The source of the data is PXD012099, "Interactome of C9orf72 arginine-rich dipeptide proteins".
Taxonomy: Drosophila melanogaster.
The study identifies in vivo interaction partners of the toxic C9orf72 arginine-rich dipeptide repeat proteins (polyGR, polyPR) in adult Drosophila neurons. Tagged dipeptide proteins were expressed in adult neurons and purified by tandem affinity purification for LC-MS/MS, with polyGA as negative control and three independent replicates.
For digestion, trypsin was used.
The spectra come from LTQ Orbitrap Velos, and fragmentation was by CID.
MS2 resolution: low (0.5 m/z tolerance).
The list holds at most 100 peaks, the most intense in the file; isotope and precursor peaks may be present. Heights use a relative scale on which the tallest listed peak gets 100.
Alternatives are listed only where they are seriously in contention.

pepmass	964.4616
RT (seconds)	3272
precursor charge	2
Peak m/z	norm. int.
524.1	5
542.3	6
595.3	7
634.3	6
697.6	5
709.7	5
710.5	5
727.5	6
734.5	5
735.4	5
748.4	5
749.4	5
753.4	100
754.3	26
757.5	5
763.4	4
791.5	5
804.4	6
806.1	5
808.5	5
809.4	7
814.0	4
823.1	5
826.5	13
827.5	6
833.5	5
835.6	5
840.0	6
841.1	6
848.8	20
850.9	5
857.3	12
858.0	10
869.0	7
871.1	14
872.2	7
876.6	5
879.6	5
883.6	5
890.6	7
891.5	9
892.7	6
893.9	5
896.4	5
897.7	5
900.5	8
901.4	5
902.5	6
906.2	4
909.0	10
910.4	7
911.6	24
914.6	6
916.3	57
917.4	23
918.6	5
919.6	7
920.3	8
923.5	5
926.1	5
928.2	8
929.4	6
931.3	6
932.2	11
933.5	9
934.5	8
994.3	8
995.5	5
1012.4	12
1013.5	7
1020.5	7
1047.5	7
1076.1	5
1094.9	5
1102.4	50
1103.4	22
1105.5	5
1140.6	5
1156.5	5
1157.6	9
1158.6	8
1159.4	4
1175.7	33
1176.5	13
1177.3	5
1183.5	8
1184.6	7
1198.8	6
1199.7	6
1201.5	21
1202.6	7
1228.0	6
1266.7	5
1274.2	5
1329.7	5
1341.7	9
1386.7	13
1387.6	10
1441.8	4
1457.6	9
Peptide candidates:
1) TLQQAGQVWYPD(+57.02)SSYK | toss-up, 45%
2) TLQQAGQVWYPDSSYK(+57.02) | long shot, 10%
Precursor neutral mass: 1926.909 Da
Peak labels under the best match: 753.4 y6; 916.3 y7; 1102.4 y8; 1201.5 y9; 1386.7 y11; 1457.6 y12; 857.3 y14++; 542.3 b5; 727.5 b7; 826.5 b8; 1012.4 b9; 1175.7 b10; 1183.5 y9-H2O; 809.4 b8-NH3; 1157.6 b10-H2O; 754.3 y6 isotope; 827.5 b8 isotope; 917.4 y7 isotope; 1013.5 b9 isotope; 1103.4 y8 isotope; 1176.5 b10 isotope; 1202.6 y9 isotope; 1387.6 y11 isotope